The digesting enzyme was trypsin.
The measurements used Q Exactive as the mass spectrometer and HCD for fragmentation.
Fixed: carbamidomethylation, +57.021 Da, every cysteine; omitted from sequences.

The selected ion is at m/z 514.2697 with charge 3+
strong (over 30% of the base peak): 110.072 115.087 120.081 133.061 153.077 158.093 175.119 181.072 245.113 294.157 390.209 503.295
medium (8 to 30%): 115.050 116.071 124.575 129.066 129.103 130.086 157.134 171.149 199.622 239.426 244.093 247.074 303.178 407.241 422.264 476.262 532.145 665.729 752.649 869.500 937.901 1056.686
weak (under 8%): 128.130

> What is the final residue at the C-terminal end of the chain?
Residue: arginine (R).

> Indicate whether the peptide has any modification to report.
Yes, as follows: carbamylation on the N-terminus.

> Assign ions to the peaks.
175.119: y1; 303.178: y3; 390.209: y4; 503.295: y5; 181.072: b1; 294.157: b2; 407.241: b3; 158.093: y1-NH3; 476.262: b4-H2O; 153.077: a1; 129.066: internal GA; 244.093: internal DQ; 247.074: internal MD; 110.072: Imm-H

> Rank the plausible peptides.
- (carb)-HILSVMDQAISGAR (probable, 90%)

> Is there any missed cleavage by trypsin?
It has none.

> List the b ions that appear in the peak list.
b1, b2 and b3.